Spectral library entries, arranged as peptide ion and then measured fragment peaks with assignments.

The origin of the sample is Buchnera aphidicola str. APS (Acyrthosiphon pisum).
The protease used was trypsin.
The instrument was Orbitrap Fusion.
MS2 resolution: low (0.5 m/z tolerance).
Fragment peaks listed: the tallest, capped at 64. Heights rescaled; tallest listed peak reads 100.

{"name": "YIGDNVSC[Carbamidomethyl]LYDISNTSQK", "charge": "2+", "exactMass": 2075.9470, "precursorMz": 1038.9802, "mz_array": [129.18,136.09,159.06,175.19,183.17,187.12,201.10,214.24,216.18,244.16,249.16,251.15,277.15,284.21,287.13,303.18,323.20,334.26,341.20,358.26,361.13,362.28,386.29,400.20,432.30,463.32,499.36,516.95,518.29,524.39,531.42,546.25,557.30,563.32,577.36,589.64,617.46,618.47,634.35,645.38,649.22,661.21,662.26,664.35,665.41,715.54,717.51,749.28,777.48,778.33,892.53,893.61,902.84,903.61,904.48,911.82,1055.63,1056.65,1168.72,1169.76,1328.70,1329.75,1415.69,1416.79], "intensity_array": [40,60,14,20,24,14,16,14,14,13,52,20,24,14,18,28,16,13,25,20,14,25,20,13,23,20,15,16,24,14,19,15,13,18,27,14,20,14,14,15,12,16,23,80,28,16,13,23,35,13,61,20,100,90,24,15,59,20,21,13,16,16,32,31], "assignment": ["y1-H2O","","","","","","","","","","a2","","b2","","","","","b3","","","","y3","","","","y4","","","","","","b5-NH3","","b5","y5","","","","a6","b6-NH3","","","b6","y6","y6 13C","","","b7","y7","y7 13C","y8","y8 13C","","","","","y9","y9 13C","y10","y10 13C","y11","y11 13C","y12","y12 13C"]}
ID confidence: high